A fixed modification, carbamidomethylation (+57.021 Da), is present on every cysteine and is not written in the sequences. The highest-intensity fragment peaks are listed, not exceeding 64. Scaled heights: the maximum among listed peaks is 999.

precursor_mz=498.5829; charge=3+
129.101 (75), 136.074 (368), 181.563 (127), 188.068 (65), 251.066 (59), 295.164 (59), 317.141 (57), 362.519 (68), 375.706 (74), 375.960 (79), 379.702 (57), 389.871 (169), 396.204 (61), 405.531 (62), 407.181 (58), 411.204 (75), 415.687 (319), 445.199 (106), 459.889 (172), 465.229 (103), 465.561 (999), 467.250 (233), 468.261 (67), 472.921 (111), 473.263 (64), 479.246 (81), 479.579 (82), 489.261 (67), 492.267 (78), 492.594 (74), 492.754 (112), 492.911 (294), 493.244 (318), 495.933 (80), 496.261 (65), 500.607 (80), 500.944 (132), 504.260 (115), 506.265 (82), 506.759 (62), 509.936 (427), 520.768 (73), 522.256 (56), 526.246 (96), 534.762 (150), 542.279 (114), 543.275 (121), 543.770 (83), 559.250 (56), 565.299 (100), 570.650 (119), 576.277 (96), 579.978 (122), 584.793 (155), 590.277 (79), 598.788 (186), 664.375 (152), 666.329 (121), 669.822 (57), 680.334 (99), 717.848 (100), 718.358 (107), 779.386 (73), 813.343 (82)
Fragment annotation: 565.30 y4; 664.38 y5; 468.26 y7 2+; 317.14 b2; 445.20 b3; 559.25 b4; 415.69 b6 2+; 465.23 b7 2+; 543.28 b8 2+; 813.34 b6-NH3; 407.18 b6-NH3 2+; 534.76 b8-NH3 2+; 598.79 b9-NH3 2+; 680.33 b10-NH3 2+; 492.91 prec-NH3 3+; 136.07 imm(Y); 493.24 prec-NH3 3+ isotope
Likeliest peptide: RCQNRDVRQYV [99%]
Chemical formula: C60H100N24O19S
Calculated monoisotopic mass: 1492.7317 Da
Share of listed intensity explained: 32%
Protein match: Lysozyme C (LYZ, P61626)
Residues: 133-143
Protein's organism: Homo sapiens
Precursor neutral mass: 1492.727 Da

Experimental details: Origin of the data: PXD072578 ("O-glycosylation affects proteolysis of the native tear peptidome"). Source organism: Homo sapiens. Sample details: material: tear fluid; extract: endogenous peptides (10 kDa filtrate). The analysis was done without digesting the sample with a protease. These are HCD spectra acquired on Orbitrap Eclipse.